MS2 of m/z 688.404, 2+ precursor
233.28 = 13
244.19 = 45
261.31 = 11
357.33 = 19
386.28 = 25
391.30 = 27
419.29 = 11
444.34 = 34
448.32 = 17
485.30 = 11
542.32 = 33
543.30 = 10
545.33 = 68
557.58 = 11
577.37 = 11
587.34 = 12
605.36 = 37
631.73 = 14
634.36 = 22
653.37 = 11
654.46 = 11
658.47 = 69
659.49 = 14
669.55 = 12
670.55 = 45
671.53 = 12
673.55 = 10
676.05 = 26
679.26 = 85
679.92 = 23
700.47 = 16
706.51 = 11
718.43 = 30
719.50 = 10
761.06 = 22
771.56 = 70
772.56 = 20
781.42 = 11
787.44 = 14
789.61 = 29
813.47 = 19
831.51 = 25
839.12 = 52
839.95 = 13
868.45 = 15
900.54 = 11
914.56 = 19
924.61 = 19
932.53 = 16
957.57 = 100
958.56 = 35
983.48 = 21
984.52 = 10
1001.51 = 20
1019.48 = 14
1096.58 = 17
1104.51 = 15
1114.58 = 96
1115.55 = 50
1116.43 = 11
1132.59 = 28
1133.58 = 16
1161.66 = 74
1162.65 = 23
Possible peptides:
1. LTGFWLITSIPK | very high, 99%
Calculated mass: 1374.7911 Da
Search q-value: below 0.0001
Peak annotations:
* 957.57 = y(8)
* 679.26 = precursor-H2O(2+)
* 1161.66 = y(10)
* 771.56 = y(7)
* 658.47 = y(6)
* 545.33 = y(5)
* 244.19 = y(2) or a(3)
* 605.36 = b(5)
* 958.56 = y(8) iso1
* 444.34 = y(4)
* 718.43 = b(6)
* 1132.59 = b(10)
* 391.30 = a(4)
* 831.51 = b(7)
* 386.28 = y(7)(2+)
* 1162.65 = y(10) iso1
* 1001.51 = b(9)-H2O
* 772.56 = y(7) iso1
* 813.47 = b(7)-H2O
* 914.56 = b(8)-H2O
* 357.33 = y(3)
* 700.47 = b(6)-H2O
* 1133.58 = b(10) iso1
* 932.53 = b(8)
* 1019.48 = b(9)
* 659.49 = y(6) iso1
* 587.34 = b(5)-H2O
* 577.37 = a(5)
* 419.29 = b(4)
* 719.50 = b(6) iso1

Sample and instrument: The sample was prepared from Magallana gigas. Recorded for this sample: material: gill mitochondria; extract: phosphoprotein-enriched mitochondrial proteins. Digested with trypsin. Low-resolution MS/MS; allow 0.5 m/z on fragment masses.